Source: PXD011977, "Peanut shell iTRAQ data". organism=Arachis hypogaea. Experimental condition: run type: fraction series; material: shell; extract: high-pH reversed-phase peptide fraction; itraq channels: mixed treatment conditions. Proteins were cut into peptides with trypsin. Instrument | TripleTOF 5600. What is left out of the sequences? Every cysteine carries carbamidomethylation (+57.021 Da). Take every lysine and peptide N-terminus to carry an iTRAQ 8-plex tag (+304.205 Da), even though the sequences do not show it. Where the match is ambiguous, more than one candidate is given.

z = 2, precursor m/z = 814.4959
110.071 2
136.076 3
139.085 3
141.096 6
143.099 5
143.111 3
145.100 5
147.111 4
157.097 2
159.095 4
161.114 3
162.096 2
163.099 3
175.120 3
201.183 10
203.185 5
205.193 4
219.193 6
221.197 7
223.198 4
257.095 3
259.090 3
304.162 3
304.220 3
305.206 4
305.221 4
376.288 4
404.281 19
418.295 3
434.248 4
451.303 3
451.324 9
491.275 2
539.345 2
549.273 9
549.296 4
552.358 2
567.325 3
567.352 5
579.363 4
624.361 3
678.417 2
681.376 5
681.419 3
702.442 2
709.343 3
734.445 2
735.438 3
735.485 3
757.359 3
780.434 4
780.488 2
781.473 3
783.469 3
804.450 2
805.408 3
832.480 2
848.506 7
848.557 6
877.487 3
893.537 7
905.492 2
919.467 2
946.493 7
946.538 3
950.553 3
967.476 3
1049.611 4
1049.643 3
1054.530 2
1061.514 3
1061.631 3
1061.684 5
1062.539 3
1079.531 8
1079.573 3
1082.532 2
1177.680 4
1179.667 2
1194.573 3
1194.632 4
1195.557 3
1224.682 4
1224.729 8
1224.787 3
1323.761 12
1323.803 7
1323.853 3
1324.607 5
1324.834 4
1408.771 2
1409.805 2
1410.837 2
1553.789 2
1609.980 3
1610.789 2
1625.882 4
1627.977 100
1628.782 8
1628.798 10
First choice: VYGGVIGVQK (high)
Modifications: only the fixed ones
Theoretical neutral mass: 1626.9919 Da
Share of listed intensity explained: 16%
Protein match: COP9 signalosome complex subunit 6 (Ahy_A05g021721, A0A444XBF1)
Protein positions: 48-57
Organism: Arachis hypogaea
Labelled peaks: 451.32 y1, 848.56 y5, 1224.73 y9, 404.28 b1, 567.35 b2, 624.36 b3, 681.38 b4, 893.54 b6, 950.55 b7, 1049.64 b8, 1177.68 b9, 376.29 a1, 539.35 a2, 136.08 Y immonium